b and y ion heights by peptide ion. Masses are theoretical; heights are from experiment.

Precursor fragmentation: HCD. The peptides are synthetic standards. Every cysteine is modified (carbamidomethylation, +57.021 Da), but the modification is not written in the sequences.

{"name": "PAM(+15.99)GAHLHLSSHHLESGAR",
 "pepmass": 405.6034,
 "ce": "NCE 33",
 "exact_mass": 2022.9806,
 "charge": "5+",
 "peak_list": [[169.097, 134, "b_2"], [175.119, 398, "y_1"], [195.608, 33, "y_4²⁺"], [246.156, 66, "y_2"], [291.129, 55, "b_6²⁺"], [303.178, 274, "y_3"], [316.133, 46, "b_3"], [344.508, 77, "b_10³⁺"], [373.154, 42, "b_4"], [385.201, 419, "y_7²⁺"], [390.210, 928, "y_4"], [398.539, 44, "y_11³⁺"], [416.200, 354, "b_8²⁺"], [419.205, 73, "b_12³⁺"], [444.225, 158, "y_12³⁺"], [453.731, 208, "y_8²⁺"], [472.742, 57, "b_9²⁺"], [497.247, 171, "y_9²⁺"], [516.258, 186, "b_10²⁺"], [519.252, 1000, "y_5"], [527.606, 58, "y_14³⁺"], [540.763, 354, "y_10²⁺"], [551.285, 160, "y_15³⁺"], [559.774, 64, "b_11²⁺"], [570.292, 222, "y_16³⁺"], [581.250, 138, "b_6"], [597.305, 218, "y_11²⁺"], [619.304, 100, "y_17³⁺"], [628.304, 81, "b_12²⁺"], [632.336, 582, "y_6"], [665.834, 92, "y_12²⁺"], [694.334, 151, "b_7"], [769.395, 324, "y_7"], [1080.518, 55, "y_10"]]}

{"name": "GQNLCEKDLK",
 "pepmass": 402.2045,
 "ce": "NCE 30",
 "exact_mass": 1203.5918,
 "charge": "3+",
 "peak_list": [[147.113, 583, "y_1"], [186.087, 313, "b_2"], [260.197, 1000, "y_2"], [375.224, 112, "y_3"], [396.700, 172, "y_6²⁺"], [453.242, 258, "y_7²⁺"], [503.319, 144, "y_4"], [510.263, 184, "y_8²⁺"], [632.361, 145, "y_5"], [792.392, 471, "y_6"], [905.476, 46, "y_7"]]}

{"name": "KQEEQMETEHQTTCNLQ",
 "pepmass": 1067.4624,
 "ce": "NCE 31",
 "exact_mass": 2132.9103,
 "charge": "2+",
 "peak_list": [[147.076, 234, "y_1"], [257.161, 54, "b_2"], [260.160, 122, "y_2"], [386.203, 77, "b_3"], [515.246, 90, "b_4"], [534.234, 227, "y_4"], [635.282, 102, "y_5"], [643.305, 67, "b_5"], [699.801, 82, "b_11²⁺"], [736.329, 88, "y_6"], [774.345, 83, "b_6"], [864.388, 99, "y_7"], [903.388, 285, "b_7"], [937.886, 821, "b_15²⁺"], [994.428, 1000, "b_16²⁺"], [1001.447, 296, "y_8"], [1003.415, 226, "y_16²⁺"], [1004.435, 227, "b_8"], [1133.478, 119, "b_9"], [1270.537, 224, "b_10"], [1491.620, 73, "y_12"]]}

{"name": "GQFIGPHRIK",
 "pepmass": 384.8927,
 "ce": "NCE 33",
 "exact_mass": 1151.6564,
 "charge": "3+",
 "peak_list": [[147.113, 172, "y_1"], [186.087, 291, "b_2"], [260.197, 31, "y_2"], [277.182, 160, "y_4²⁺"], [325.708, 308, "y_5²⁺"], [333.156, 21, "b_3"], [354.219, 819, "y_6²⁺"], [410.761, 234, "y_7²⁺"], [416.298, 177, "y_3"], [484.295, 103, "y_8²⁺"], [553.357, 278, "y_4"], [650.410, 234, "y_5"], [707.431, 1000, "y_6"], [820.515, 61, "y_7"]]}

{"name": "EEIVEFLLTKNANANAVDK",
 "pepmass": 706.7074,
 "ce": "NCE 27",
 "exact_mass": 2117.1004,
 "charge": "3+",
 "peak_list": [[147.113, 59, "y_1"], [259.092, 346, "b_2"], [262.140, 105, "y_2"], [372.177, 97, "b_3"], [522.775, 80, "y_10²⁺"], [546.288, 83, "y_5"], [573.299, 159, "y_11²⁺"], [600.288, 27, "b_5"], [617.325, 92, "y_6"], [629.841, 269, "y_12²⁺"], [686.383, 323, "y_13²⁺"], [731.368, 118, "y_7"], [747.356, 48, "b_6"], [751.398, 78, "b_13²⁺"], [759.917, 572, "y_14²⁺"], [802.405, 87, "y_8"], [824.439, 1000, "y_15²⁺"], [873.973, 792, "y_16²⁺"], [916.448, 175, "y_9"], [930.515, 409, "y_17²⁺"], [1145.591, 61, "y_11"], [1258.675, 41, "y_12"]]}

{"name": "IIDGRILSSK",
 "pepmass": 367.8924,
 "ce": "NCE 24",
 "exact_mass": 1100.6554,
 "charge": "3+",
 "peak_list": [[147.113, 31, "y_1"], [227.175, 38, "b_2"], [234.145, 24, "y_2"], [278.166, 1, "b_5²⁺"], [321.177, 27, "y_3"], [334.708, 1, "b_6²⁺"], [342.202, 4, "b_3"], [352.227, 1, "y_6²⁺"], [380.737, 239, "y_7²⁺"], [434.261, 9, "y_4"], [438.251, 1000, "y_8²⁺"], [494.793, 852, "y_9²⁺"], [547.345, 5, "y_5"], [555.325, 23, "b_5"], [668.409, 13, "b_6"], [760.468, 8, "y_7"], [875.495, 14, "y_8"]]}

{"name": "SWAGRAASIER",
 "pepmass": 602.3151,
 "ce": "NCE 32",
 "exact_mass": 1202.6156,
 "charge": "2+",
 "peak_list": [[175.119, 1000, "y_1"], [274.119, 535, "b_2"], [304.162, 54, "y_2"], [345.156, 59, "b_3"], [394.196, 24, "b_8²⁺"], [401.730, 16, "y_7²⁺"], [402.177, 20, "b_4"], [417.246, 30, "y_3"], [430.241, 42, "y_8²⁺"], [465.759, 91, "y_9²⁺"], [504.278, 93, "y_4"], [558.278, 109, "b_5"], [558.799, 23, "y_10²⁺"], [575.315, 124, "y_5"], [629.315, 29, "b_6"], [646.352, 291, "y_6"], [700.353, 82, "b_7"], [787.385, 128, "b_8"], [900.469, 168, "b_9"], [1029.511, 630, "b_10"]]}

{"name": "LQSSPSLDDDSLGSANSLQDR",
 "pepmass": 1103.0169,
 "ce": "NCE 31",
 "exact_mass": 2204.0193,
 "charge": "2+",
 "peak_list": [[175.119, 230, "y_1"], [242.150, 617, "b_2"], [290.146, 159, "y_2"], [329.182, 162, "b_3"], [416.214, 61, "b_4"], [418.204, 258, "y_3"], [531.289, 140, "y_4"], [600.299, 24, "b_6"], [618.321, 246, "y_5"], [713.383, 20, "b_7"], [732.363, 271, "y_6"], [803.401, 287, "y_7"], [890.433, 332, "y_8"], [895.414, 705, "y_17²⁺"], [938.930, 120, "y_18²⁺"], [947.454, 1000, "y_9"], [1058.464, 26, "b_10"], [1060.538, 286, "y_10"], [1147.570, 567, "y_11"], [1262.597, 327, "y_12"], [1377.624, 403, "y_13"], [1492.651, 648, "y_14"], [1605.735, 193, "y_15"], [1674.745, 24, "b_17"], [1692.767, 176, "y_16"], [1789.820, 564, "y_17"], [1876.852, 87, "y_18"], [1963.884, 145, "y_19"]]}

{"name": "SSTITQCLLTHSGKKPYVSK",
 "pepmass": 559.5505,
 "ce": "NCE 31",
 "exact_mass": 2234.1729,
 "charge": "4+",
 "peak_list": [[147.113, 160, "y_1"], [175.071, 307, "b_2"], [234.145, 128, "y_2"], [276.119, 117, "b_3"], [297.168, 65, "y_5²⁺"], [333.213, 43, "y_3"], [361.216, 53, "y_6²⁺"], [411.231, 57, "y_11³⁺"], [490.251, 45, "b_5"], [497.290, 100, "y_9²⁺"], [539.964, 86, "y_14³⁺"], [565.819, 151, "y_10²⁺"], [582.650, 60, "y_15³⁺"], [593.329, 189, "y_5"], [616.333, 1000, "y_16³⁺"], [616.343, 1000, "y_11²⁺"], [654.028, 235, "y_17³⁺"], [672.885, 414, "y_12²⁺"], [687.710, 107, "y_18³⁺"], [729.427, 213, "y_13²⁺"], [809.443, 571, "y_14²⁺"], [873.472, 126, "y_15²⁺"], [923.996, 430, "y_16²⁺"]]}